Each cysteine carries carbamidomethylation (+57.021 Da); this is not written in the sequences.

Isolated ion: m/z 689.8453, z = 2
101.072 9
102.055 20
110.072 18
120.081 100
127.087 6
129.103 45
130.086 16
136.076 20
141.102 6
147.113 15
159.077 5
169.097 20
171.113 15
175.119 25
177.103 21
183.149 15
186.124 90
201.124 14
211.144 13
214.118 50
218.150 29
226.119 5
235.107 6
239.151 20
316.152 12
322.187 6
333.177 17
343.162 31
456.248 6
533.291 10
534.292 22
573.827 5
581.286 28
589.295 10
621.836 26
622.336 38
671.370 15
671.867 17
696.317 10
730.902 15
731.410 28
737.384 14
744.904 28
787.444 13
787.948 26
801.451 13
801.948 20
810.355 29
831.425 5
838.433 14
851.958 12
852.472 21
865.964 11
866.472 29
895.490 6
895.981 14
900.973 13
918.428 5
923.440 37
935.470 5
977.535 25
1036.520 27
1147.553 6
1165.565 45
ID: NVELLNDQMFR
Estimated confidence: 99%
PTMs: none | Calculated mass: 1377.6711 Da | Matched intensity: 40% | Bonds covered: 8 of 10 | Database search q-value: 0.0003 | Protein match: Mandelate racemase/muconate lactonizing enzyme C-terminal domain-containing protein (DPMN_032299, A0A9D4M4F7) | Protein's organism: Dreissena polymorpha | Neutral mass: 1377.676 Da
Explained peaks:
175.12,y1
322.19,y2
581.29,y4
696.32,y5
810.36,y6
923.44,y7
1036.52,y8
1165.57,y9
214.12,b2
343.16,b3
456.25,b4
1147.55,y9-H2O
186.12,a2
101.07,imm Q
102.06,imm E
120.08,imm F

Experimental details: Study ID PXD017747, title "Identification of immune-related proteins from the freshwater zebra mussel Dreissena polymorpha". The sample was taken from Dreissena polymorpha. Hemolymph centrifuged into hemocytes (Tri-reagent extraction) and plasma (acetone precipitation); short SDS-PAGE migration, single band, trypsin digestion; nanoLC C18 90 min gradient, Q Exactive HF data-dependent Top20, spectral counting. The digestion used trypsin. Spectra from Q Exactive HF.